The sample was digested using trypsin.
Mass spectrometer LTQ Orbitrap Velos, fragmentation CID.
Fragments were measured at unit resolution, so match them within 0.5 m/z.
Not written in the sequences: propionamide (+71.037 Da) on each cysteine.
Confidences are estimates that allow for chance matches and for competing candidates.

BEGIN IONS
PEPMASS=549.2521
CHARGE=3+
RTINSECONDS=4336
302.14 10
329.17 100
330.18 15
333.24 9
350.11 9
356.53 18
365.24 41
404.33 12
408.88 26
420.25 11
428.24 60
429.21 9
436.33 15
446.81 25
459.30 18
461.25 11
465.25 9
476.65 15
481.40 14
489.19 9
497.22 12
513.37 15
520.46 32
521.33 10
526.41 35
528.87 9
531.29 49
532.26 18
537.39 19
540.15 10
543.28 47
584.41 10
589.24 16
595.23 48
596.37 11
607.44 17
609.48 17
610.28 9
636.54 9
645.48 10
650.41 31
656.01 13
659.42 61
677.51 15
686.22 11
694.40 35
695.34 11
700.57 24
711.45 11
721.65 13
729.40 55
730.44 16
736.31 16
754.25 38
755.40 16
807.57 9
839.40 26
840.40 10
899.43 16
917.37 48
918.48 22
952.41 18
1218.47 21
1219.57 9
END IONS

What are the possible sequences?
EYWQFYWDVPGR
Estimated confidence: 0.99

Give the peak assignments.
y3 +PGR = 329.17, y4 +V = 428.24, y5 +D = 543.28, y6 +W = 729.40, y6²⁺ = 365.24, y7²⁺ +Y = 446.81, y8²⁺ +F = 520.46, y9²⁺ +Q = 584.41, y10²⁺ +W = 677.51, b5 = 754.25, b6 +Y = 917.37, b6²⁺ = 459.30, b8 +WD = 1218.47, b9²⁺ +V = 659.42, b4-H2O = 589.24, b9-H2O²⁺ = 650.41, b5-H2O or b11²⁺ = 736.31, y4 isotope = 429.21, y6 isotope = 730.44, b5 isotope = 755.40, b6 isotope = 918.48, b8 isotope = 1219.57

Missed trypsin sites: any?
No missed cleavages.

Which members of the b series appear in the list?
b5, b6, b8 and b9.